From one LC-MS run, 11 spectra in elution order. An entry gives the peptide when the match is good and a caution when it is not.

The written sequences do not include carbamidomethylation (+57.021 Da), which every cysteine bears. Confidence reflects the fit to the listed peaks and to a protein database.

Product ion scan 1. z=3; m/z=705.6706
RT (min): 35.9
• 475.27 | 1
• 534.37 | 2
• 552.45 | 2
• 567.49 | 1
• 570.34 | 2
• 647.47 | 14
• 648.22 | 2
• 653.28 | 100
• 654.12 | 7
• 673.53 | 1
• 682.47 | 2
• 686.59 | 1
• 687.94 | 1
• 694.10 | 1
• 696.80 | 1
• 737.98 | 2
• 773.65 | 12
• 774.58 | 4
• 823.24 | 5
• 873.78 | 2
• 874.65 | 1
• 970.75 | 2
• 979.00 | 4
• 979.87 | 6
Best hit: SAPNTVAECNIYLDPHSAR - 90%
Formula: C89H139N27O31S
Theoretical neutral mass: 2113.9851 Da
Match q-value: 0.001
Fragment matches: y(6) at 682.47, y(13)(2+) at 773.65, y(14)(2+) at 823.24, y(15)(2+) at 873.78, y(17)(2+) at 979.00, y(17)(3+) at 653.28, b(6)-H2O at 552.45, y(17)-H2O(3+) or y(17)-NH3(3+) at 647.47

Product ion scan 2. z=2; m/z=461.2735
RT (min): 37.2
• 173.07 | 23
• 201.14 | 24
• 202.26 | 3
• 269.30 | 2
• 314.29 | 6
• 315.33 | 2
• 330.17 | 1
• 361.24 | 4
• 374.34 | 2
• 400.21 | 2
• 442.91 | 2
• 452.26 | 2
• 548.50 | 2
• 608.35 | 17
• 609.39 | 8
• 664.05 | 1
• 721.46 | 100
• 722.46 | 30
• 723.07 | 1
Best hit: TVLFSGAVK - 75%
Fragment matches: y(6) at 608.35, y(7) at 721.46, y(7)(2+) at 361.24, b(2) at 201.14, b(3) at 314.29, a(2) at 173.07, y(6) iso1 at 609.39, y(7) iso1 at 722.46

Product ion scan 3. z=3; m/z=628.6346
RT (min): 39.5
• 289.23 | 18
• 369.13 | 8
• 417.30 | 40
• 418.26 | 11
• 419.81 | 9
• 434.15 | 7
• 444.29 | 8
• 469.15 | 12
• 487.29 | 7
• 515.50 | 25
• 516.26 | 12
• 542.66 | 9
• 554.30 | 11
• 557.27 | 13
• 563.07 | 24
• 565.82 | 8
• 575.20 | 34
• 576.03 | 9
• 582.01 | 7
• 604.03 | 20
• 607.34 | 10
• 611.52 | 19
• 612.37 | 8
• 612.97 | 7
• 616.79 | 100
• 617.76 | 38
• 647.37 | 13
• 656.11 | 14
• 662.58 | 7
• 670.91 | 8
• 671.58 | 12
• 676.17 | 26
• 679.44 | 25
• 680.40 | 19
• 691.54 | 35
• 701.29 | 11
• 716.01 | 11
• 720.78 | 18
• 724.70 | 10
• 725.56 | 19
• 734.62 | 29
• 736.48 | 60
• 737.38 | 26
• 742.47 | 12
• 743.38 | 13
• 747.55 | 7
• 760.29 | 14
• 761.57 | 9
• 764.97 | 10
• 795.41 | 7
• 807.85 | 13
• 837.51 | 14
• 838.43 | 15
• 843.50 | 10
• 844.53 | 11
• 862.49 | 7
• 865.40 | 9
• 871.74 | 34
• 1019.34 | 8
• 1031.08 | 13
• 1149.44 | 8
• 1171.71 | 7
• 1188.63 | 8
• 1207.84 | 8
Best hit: AANTESSVTWTGYVQNR - 99%
Formula: C80H122N24O29
Theoretical neutral mass: 1882.8810 Da
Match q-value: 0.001
Fragment matches: y(2) at 289.23, y(3) at 417.30, y(5) at 679.44, y(6) at 736.48, y(7) at 837.51, y(9)(2+) at 563.07, y(11)(2+) at 656.11, y(15)(2+) at 871.74, b(5) at 487.29, b(8) at 760.29, b(11)(2+) at 575.20, b(14)(2+) at 734.62, y(15)-H2O(2+) at 862.49, b(6)-NH3 at 557.27, b(9)-H2O at 843.50, b(10)-H2O(2+) at 515.50, b(11)-H2O(2+) at 565.82, b(12)-NH3 at 1188.63, b(14)-H2O(2+) at 725.56, y(3) iso1 at 418.26, y(6) iso1 at 737.38

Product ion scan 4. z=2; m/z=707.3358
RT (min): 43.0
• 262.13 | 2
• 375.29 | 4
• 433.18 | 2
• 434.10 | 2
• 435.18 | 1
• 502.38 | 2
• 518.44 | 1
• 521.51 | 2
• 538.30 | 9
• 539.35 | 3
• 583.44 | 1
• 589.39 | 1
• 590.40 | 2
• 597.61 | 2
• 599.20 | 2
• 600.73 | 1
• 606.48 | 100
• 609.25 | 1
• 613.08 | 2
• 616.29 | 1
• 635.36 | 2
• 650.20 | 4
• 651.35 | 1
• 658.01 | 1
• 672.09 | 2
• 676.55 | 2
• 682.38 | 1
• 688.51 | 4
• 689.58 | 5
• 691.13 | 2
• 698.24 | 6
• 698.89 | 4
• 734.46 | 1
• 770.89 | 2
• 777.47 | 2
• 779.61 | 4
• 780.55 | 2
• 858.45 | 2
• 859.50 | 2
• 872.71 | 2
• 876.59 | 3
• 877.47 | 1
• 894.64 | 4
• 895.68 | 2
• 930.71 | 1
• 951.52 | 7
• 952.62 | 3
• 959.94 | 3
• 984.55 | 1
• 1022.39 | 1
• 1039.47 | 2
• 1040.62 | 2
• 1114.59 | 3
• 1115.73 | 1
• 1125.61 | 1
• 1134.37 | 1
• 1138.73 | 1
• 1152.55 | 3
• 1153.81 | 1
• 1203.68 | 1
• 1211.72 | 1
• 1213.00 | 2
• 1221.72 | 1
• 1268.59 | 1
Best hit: DSPYGDAGLYLSR - 99%
Formula: C62H92N16O22
Theoretical neutral mass: 1412.6572 Da
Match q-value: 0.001
Fragment matches: y(3) at 375.29, y(4) at 538.30, y(7) at 779.61, y(8) at 894.64, y(9) at 951.52, y(10) at 1114.59, y(11)(2+) at 606.48, b(10) at 1039.47, b(11) at 1152.55, b(9)-H2O at 858.45, y(4) iso1 at 539.35, y(7) iso1 at 780.55, y(8) iso1 at 895.68, y(9) iso1 at 952.62, y(10) iso1 at 1115.73

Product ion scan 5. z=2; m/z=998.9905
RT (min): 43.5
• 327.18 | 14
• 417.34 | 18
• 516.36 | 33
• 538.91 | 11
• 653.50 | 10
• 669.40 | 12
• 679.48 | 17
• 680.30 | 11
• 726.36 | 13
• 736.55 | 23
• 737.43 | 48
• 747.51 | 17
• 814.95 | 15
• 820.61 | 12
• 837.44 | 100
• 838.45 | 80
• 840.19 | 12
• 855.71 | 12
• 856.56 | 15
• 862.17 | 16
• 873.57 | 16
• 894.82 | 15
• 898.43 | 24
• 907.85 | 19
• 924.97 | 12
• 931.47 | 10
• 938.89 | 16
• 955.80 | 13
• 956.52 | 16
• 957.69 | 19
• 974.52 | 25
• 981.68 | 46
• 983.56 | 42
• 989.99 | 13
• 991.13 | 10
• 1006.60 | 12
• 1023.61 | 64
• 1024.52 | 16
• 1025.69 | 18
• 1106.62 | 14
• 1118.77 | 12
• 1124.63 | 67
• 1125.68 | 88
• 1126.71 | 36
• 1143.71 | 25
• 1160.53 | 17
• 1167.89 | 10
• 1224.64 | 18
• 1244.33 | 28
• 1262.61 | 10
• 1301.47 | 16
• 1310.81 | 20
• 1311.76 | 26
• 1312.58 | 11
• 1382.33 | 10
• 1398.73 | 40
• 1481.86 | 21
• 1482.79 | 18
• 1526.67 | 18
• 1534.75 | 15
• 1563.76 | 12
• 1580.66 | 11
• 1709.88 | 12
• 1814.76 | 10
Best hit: IAANTESSVTWTGYVQNR - 99%
Formula: C86H133N25O30
Theoretical neutral mass: 1995.9650 Da
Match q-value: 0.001
Fragment matches: y(3) at 417.34, y(4) at 516.36, y(5) at 679.48, y(6) at 736.55, y(7) at 837.44, y(8) at 1023.61, y(9) at 1124.63, y(11) at 1310.81, y(13) at 1526.67, b(9) at 873.57, b(10) at 974.52, b(11) at 1160.53, b(14) at 1481.86, b(15) at 1580.66, y(8)-NH3 at 1006.60, y(9)-H2O at 1106.62, b(7)-H2O at 669.40, b(9)-NH3 at 856.56, b(10)-H2O at 956.52, b(11)-NH3 at 1143.71, b(15)-NH3 at 1563.76, prec-H2O(2+) at 989.99, y(8) iso1 at 1024.52, b(14) iso1 at 1482.79

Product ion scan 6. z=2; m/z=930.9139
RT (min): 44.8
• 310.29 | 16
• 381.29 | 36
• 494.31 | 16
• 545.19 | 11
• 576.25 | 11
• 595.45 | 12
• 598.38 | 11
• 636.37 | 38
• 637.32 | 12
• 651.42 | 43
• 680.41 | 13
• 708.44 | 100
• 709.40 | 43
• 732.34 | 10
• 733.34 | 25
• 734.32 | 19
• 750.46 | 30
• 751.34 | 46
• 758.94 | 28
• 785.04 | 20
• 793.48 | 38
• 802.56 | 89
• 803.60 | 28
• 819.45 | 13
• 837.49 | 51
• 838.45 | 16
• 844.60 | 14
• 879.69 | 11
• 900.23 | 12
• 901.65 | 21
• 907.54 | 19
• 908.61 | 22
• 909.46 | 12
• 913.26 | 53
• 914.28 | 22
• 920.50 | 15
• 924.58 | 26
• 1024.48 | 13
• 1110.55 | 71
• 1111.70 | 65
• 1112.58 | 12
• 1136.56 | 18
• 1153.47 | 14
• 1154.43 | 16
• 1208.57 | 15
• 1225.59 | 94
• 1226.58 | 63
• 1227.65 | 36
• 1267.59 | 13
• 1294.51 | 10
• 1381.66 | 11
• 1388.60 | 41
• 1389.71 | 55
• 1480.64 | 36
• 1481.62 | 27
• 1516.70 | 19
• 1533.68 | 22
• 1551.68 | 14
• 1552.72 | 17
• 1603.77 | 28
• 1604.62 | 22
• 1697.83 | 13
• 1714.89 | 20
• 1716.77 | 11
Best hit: AWSQYDWSEGGNVAYK - 99%
Formula: C85H113N21O27
Theoretical neutral mass: 1859.8115 Da
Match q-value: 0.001
Fragment matches: y(2) at 310.29, y(3) at 381.29, y(6) at 651.42, y(7) at 708.44, y(8) at 837.49, y(9) at 924.58, y(10) at 1110.55, y(11) at 1225.59, y(12) at 1388.60, y(13) at 1516.70, y(13)(2+) at 758.94, y(14) at 1603.77, y(14)(2+) at 802.56, b(5) at 636.37, b(6) at 751.34, b(8) at 1024.48, b(9) at 1153.47, b(11) at 1267.59, b(12) at 1381.66, b(13) at 1480.64, b(14) at 1551.68, b(15) at 1714.89, y(8)-H2O at 819.45, y(9)-NH3 at 907.54, y(11)-NH3 at 1208.57, b(6)-H2O at 733.34, b(7)-NH3 at 920.50, b(9)-NH3 at 1136.56, b(14)-H2O at 1533.68, b(15)-NH3 at 1697.83, b(5) iso1 at 637.32, y(7) iso1 at 709.40, y(8) iso1 at 838.45, y(11) iso1 at 1226.58, b(13) iso1 at 1481.62, b(14) iso1 at 1552.72, y(14) iso1 at 1604.62

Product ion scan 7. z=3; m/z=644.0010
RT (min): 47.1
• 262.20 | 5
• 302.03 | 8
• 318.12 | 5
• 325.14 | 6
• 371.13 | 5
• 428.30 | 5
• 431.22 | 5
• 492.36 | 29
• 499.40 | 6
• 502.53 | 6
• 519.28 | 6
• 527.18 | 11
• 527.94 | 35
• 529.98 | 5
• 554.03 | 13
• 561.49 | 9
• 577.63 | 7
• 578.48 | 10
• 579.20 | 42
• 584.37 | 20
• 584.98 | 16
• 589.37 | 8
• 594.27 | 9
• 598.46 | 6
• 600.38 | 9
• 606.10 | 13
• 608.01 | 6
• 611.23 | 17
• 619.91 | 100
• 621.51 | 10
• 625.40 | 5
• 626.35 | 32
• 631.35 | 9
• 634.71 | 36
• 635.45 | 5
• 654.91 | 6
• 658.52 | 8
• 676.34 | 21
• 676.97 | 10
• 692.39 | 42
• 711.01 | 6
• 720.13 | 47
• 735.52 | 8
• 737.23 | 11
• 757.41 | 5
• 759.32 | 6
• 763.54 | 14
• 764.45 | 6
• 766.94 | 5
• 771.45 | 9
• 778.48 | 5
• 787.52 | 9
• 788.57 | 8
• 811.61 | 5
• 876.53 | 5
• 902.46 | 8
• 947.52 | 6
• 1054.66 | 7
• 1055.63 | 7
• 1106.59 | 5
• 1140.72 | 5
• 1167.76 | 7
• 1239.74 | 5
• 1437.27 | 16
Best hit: RLSSDIDPVAIAISDDSR - 90%
Formula: C80H136N24O31
Theoretical neutral mass: 1928.9803 Da
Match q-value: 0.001
Fragment matches: y(2) at 262.20, y(4) at 492.36, y(5) at 579.20, y(6) at 692.39, y(7) at 763.54, y(8) at 876.53, y(9) at 947.52, b(10) at 1054.66, b(10)(2+) at 527.94, b(11) at 1167.76, b(11)(2+) at 584.37, b(12)(2+) at 619.91, b(13)(2+) at 676.34, b(14)(2+) at 720.13, y(15)-H2O(2+) at 778.48, b(12)-H2O(2+) at 611.23, b(14)-H2O(2+) at 711.01, b(7) or y(15)(2+) at 787.52, y(7) iso1 at 764.45

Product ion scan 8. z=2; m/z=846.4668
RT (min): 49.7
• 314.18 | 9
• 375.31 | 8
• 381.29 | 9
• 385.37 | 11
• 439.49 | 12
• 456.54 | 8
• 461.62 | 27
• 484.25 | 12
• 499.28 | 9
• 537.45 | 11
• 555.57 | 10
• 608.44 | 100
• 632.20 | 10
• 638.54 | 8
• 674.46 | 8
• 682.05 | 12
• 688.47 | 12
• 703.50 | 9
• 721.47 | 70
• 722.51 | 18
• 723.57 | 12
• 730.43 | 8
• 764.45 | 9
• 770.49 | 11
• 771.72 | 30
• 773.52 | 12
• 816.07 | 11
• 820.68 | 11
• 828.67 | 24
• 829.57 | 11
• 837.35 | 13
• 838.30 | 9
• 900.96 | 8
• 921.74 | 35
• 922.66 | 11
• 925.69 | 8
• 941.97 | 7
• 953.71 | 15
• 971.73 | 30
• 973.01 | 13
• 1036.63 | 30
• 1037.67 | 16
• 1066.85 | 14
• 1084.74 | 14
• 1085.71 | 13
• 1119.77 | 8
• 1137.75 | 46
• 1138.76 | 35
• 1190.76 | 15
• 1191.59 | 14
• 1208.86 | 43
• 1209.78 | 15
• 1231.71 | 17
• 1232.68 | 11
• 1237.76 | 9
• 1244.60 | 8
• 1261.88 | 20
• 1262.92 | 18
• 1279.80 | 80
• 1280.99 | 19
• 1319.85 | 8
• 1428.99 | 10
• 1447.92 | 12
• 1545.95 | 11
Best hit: VEAIAATDTVLFSGAVK - 99%
Formula: C76H126N18O25
Theoretical neutral mass: 1690.9142 Da
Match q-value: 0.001
Fragment matches: y(6) at 608.44, y(7) at 721.47, y(8) at 820.68, y(9) at 921.74, y(10) at 1036.63, y(11) at 1137.75, y(12) at 1208.86, y(13) at 1279.80, b(5) at 484.25, b(6) at 555.57, b(10) at 971.73, b(11) at 1084.74, b(12) at 1231.71, b(16) at 1545.95, y(7)-H2O at 703.50, y(11)-H2O at 1119.77, y(12)-H2O at 1190.76, y(13)-H2O at 1261.88, b(6)-H2O at 537.45, b(7)-H2O at 638.54, b(10)-H2O at 953.71, b(11)-H2O at 1066.85, b(15)-H2O at 1428.99, a(4) at 385.37, a(5) at 456.54, y(9)(2+) or y(5) at 461.62, y(7) iso1 at 722.51, y(9) iso1 at 922.66, y(10) iso1 at 1037.67, y(11) iso1 at 1138.76, y(12)-H2O iso1 at 1191.59, y(12) iso1 at 1209.78, b(12) iso1 at 1232.68, y(13)-H2O iso1 at 1262.92, y(13) iso1 at 1280.99

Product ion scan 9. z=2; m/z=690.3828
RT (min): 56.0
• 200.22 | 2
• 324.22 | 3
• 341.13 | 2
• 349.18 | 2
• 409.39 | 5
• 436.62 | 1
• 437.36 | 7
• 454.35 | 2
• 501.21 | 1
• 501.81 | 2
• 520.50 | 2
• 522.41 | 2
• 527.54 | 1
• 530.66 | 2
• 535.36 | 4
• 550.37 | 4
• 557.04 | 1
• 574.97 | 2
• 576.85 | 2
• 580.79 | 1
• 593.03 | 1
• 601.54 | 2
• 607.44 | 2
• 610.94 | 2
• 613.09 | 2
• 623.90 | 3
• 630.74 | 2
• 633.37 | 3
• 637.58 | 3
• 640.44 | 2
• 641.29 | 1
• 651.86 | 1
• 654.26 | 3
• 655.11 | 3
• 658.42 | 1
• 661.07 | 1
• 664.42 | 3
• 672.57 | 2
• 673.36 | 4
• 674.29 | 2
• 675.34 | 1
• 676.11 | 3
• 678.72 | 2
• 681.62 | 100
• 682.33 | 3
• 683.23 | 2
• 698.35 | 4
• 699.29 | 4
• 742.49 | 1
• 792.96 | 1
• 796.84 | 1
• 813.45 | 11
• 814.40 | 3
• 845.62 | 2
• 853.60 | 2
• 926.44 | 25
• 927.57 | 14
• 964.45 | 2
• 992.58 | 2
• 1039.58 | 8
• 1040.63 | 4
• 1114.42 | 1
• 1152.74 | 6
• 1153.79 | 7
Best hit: QVLIIDYWTTK - 99%
Formula: C66H102N14O18
Theoretical neutral mass: 1378.7497 Da
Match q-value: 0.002
Fragment matches: y(3) at 349.18, y(4) at 535.36, y(5) at 698.35, y(6) at 813.45, y(7) at 926.44, y(8) at 1039.58, y(9) at 1152.74, y(9)(2+) at 576.85, b(3)-NH3 at 324.22, b(4)-NH3 at 437.36, b(5)-NH3 at 550.37, b(6)-H2O at 664.42, prec-H2O(2+) at 681.62, y(6) iso1 at 814.40, y(7) iso1 at 927.57, y(8) iso1 at 1040.63

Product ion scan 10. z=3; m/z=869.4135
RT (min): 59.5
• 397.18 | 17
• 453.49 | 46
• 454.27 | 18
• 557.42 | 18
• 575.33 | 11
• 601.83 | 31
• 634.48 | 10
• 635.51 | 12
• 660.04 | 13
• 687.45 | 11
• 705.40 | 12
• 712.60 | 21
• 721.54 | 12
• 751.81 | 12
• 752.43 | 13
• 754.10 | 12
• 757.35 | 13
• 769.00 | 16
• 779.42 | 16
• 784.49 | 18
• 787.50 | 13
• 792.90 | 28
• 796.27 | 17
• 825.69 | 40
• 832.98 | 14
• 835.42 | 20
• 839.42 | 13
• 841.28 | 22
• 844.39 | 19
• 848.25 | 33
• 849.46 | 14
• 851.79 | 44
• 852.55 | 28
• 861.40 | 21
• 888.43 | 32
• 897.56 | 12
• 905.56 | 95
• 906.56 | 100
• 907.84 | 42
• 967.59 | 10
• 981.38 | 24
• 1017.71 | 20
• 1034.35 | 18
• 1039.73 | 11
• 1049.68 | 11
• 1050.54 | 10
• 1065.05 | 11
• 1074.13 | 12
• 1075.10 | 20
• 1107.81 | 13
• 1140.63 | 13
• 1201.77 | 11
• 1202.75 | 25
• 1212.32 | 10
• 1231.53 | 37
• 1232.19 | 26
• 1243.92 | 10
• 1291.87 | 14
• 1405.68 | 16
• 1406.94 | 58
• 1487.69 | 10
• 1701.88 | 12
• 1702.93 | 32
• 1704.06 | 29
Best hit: TLFFCQDSQYDPAQPSFSNILK - 60%
Fragment matches: y(6) at 721.54, y(8)(2+) at 453.49, y(11) at 1201.77, y(11)(2+) at 601.83, y(15)(2+) at 848.25, y(18)(2+) at 1049.68, b(11) at 1405.68, b(12)(2+) at 751.81, b(13)(2+) at 787.50, b(14) at 1701.88, b(14)(2+) at 851.79, y(5)-NH3 at 557.42, y(8)-NH3 at 888.43, b(6)-H2O at 779.42, b(8)-H2O at 981.38, y(8) or y(16)(2+) at 905.56

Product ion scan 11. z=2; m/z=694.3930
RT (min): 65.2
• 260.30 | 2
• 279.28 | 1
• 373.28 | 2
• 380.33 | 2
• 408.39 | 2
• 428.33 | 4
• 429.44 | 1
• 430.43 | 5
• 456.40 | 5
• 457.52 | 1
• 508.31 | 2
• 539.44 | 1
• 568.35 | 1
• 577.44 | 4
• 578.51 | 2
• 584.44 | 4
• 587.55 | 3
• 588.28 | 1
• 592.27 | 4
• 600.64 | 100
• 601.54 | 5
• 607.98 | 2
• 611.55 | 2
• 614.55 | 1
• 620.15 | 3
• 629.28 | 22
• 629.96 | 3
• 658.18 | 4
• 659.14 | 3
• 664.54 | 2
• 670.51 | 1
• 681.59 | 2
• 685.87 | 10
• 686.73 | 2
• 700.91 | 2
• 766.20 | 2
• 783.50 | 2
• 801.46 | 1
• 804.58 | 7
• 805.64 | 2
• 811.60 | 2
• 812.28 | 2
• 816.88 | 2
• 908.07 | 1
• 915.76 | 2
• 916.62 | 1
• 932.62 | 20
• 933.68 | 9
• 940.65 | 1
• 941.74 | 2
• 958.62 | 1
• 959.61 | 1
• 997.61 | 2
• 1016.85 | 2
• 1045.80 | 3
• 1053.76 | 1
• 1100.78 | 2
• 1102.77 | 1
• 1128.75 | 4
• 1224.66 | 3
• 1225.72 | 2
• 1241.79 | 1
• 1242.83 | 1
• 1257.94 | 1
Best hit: MGPGIQNLFGLLK - 99%
Formula: C64H106N16O16S
Theoretical neutral mass: 1386.7693 Da
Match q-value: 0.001
Fragment matches: y(4) at 430.43, y(5) at 577.44, y(7) at 804.58, y(8) at 932.62, y(9) at 1045.80, y(11)(2+) at 600.64, y(12)(2+) at 629.28, b(5) at 456.40, b(6) at 584.44, b(11) at 1128.75, a(5) at 428.33, a(8) at 783.50, b(5) iso1 at 457.52, y(7) iso1 at 805.64, y(8) iso1 at 933.68

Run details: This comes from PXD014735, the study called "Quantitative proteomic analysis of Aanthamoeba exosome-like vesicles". Sample: Acanthamoeba castellanii. Sample details: strain: ATCC 30010; material: extracellular vesicles from culture supernatant; medium: PYG medium (proteose peptone yeast extract glucose); extract: exosome-like vesicle protein, trypsin digest, desalted. Digestion: trypsin. The fragmentation method was CID, and the measurements were made on LTQ Orbitrap. Low-resolution MS/MS; allow 0.5 m/z on fragment masses.